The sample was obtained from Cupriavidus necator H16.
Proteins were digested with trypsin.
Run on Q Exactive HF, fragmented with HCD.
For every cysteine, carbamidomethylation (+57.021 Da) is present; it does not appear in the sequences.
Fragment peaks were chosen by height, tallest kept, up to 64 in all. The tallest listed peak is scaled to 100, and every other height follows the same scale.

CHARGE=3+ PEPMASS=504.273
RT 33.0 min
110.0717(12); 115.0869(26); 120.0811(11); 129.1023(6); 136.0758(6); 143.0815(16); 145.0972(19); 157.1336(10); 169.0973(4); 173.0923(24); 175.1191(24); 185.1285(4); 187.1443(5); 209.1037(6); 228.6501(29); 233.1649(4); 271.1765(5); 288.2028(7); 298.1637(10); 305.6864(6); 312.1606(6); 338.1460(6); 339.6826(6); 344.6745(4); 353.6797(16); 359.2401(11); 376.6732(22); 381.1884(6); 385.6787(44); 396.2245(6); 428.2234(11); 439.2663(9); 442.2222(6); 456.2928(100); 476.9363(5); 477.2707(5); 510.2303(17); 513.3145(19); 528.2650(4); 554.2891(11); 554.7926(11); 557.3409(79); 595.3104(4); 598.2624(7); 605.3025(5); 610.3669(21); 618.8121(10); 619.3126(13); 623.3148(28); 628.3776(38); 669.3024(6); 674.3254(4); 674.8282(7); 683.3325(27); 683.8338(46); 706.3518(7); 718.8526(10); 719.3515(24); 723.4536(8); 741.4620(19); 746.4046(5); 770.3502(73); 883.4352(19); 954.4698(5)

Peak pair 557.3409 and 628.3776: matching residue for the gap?
A residue mass of 71.0371, that of alanine (A), matches the observed gap of 71.0367.

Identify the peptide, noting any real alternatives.
TAAHEIM(ox)IATPAIR
Estimated confidence: 99%

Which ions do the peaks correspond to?
y1 175.1191, y2 288.2028, y3 359.2401, y4 456.2928, y4^2 228.6501, y5 557.3409, y6 628.3776, y7 741.4620, b2 173.0923, b4 381.1884, b5 510.2303, b6 623.3148, b6^2 312.1606, b7 770.3502, b7^2 385.6787, b8 883.4352, b8^2 442.2222, b9 954.4698, b10^2 528.2650, y2-NH3 271.1765, y4-NH3 439.2663, y6-H2O 610.3669, y6-H2O^2 305.6864, y7-H2O 723.4536, b6-H2O 605.3025, b7-CH4SO 706.3518, b7-H2O^2 376.6732, a2 145.0972, internal AA-CO 115.0869, internal AA 143.0815, internal IA-CO 157.1336, internal PA 169.0973, internal IA 185.1285, internal AH 209.1037, internal AHE 338.1460, imm. H 110.0717

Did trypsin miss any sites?
Zero.

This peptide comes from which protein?
Type IV pilus twitching motility protein PilT (pilT, Q0K742), residues 278 to 291.

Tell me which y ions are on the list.
y1, y2, y3, y4, y5, y6 and y7.